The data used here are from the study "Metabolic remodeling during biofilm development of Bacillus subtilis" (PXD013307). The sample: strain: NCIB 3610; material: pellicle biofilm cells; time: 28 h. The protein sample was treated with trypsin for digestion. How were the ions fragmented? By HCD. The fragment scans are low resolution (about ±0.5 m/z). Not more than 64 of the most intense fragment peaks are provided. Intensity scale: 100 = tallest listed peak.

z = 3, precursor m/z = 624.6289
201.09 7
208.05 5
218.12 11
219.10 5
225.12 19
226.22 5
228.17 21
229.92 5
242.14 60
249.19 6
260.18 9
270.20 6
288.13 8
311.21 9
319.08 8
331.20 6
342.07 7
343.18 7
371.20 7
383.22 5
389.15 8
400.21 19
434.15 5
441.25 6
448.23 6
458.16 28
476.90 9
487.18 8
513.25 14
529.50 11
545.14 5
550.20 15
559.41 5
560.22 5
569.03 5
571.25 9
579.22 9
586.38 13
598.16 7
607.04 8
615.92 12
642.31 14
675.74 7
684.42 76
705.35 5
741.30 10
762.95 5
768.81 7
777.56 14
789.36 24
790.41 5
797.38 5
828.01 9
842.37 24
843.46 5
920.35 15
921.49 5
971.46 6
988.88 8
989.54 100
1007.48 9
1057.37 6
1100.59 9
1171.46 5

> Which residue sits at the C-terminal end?
Arginine, written R.

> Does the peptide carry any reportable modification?
Yes: carbamidomethylation on C2.

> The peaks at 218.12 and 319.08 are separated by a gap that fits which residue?
The residue matching the gap of 100.96 is threonine (T), residue mass 101.05.

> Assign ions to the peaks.
458.16 y4, 571.25 y5, 642.31 y6, 789.36 y7, 920.35 y8, 1057.37 y9, 529.50 y9^2+, 1171.46 y10, 586.38 y10^2+, 684.42 y12^2+, 777.56 y13^2+, 828.01 y14^2+, 218.12 b2, 319.08 b3, 476.90 b8^2+, 615.92 b10^2+, 441.25 y4-17, 487.18 b4-18, 797.38 b7-18, 790.41 y7 iso1, 921.49 y8 iso1

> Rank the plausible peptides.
{"GC[Carbamidomethyl]TWPVNHMFALPADR": "99%"}

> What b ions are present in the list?
b2, b3, b8 and b10.

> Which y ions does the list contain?
y4, y5, y6, y7, y8, y9, y10, y12, y13 and y14.

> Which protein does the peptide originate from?
Polyketide synthase PksM (pksM, P40872), residues 1475 to 1490.

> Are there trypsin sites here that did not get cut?
The peptide contains none.